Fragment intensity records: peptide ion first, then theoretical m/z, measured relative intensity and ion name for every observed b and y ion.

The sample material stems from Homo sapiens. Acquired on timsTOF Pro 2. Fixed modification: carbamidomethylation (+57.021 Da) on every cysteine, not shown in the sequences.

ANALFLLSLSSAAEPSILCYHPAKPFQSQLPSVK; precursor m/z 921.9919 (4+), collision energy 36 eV
370.208	999	b4
517.277	879	b5
517.287	719	y9^2+
630.361	783	b6
743.445	543	b7
830.477	408	b8
943.561	735	b9
1000.525	599	y17^2+
1100.583	759	y19^2+
1149.109	607	y20^2+
1188.662	679	b12
1213.630	655	y21^2+
1214.122	727	b23^2+
1249.149	623	y22^2+
1328.184	871	y24^2+
1388.742	448	b14

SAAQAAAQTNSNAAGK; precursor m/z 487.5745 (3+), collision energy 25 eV
358.172	999	b4
460.251	483	y5
500.246	509	b6
547.283	152	y6
661.326	721	y7
762.374	470	y8

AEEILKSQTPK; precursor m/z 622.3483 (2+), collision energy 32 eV
330.130	547	b3
443.214	999	b4
556.298	587	b5
560.304	519	y5
688.399	621	y6
801.483	672	y7
914.567	666	y8
1043.609	779	y9
1097.584	378	b10

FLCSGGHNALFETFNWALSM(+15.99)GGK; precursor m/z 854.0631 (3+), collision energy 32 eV
408.191	674	y4
490.237	821	y9^2+
495.223	968	y5
529.248	999	b10^2+
563.771	638	y10^2+
602.782	552	b11^2+
608.307	607	y6
667.303	791	b12^2+
679.344	668	y7
717.827	619	b13^2+
791.361	699	b14^2+
848.383	699	b15^2+
865.424	779	y8
873.367	699	b8
941.422	545	b16^2+
979.467	355	y9
1057.488	392	b10
1126.535	515	y10
1204.557	417	b11
1207.538	423	b22^2+
1227.583	496	y11
1333.599	196	b12
1356.625	135	y12
1503.694	276	y13

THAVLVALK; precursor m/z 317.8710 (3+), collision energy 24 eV
239.114	705	b2
310.151	556	b3
331.234	599	y3
409.219	999	b4
430.302	812	y4
522.303	543	b5

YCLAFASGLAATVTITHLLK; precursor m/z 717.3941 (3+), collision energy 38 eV
324.101	595	b2
437.185	955	b3
508.222	735	b4
510.340	838	y4
548.840	808	y10^2+
611.388	676	y5
655.291	786	b5
712.927	735	y14^2+
724.472	485	y6
726.328	470	b6
748.446	742	y15^2+
821.980	845	y16^2+
825.519	786	y7
857.499	800	y17^2+
870.381	896	b8
914.041	676	y18^2+
924.588	661	y8
983.466	419	b9
1025.635	441	y9
1096.672	999	y10
1167.710	646	y11
1280.794	492	y12
1337.815	404	y13

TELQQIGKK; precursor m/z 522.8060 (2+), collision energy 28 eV
231.098	678	b2
344.182	999	b3
472.240	198	b4
701.430	564	y6
814.515	860	y7
898.499	223	b8
943.557	134	y8

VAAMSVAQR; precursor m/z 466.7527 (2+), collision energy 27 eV
242.150	999	b3
374.215	654	y3
473.283	546	y4
560.315	913	y5
691.356	812	y6
762.393	805	y7
833.430	941	y8

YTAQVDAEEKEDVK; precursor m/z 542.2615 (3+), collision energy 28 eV
265.118	361	b2
581.285	487	y10^2+
618.346	256	y5
645.315	442	y11^2+
678.309	271	b6
680.833	999	y12^2+
731.357	542	y13^2+
947.468	341	y8
1062.495	427	y9
1161.563	306	y10
1289.622	201	y11

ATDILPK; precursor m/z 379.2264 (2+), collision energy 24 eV
244.166	565	y2
288.119	619	b3
357.250	503	y3
470.334	728	y4
585.361	999	y5
686.408	720	y6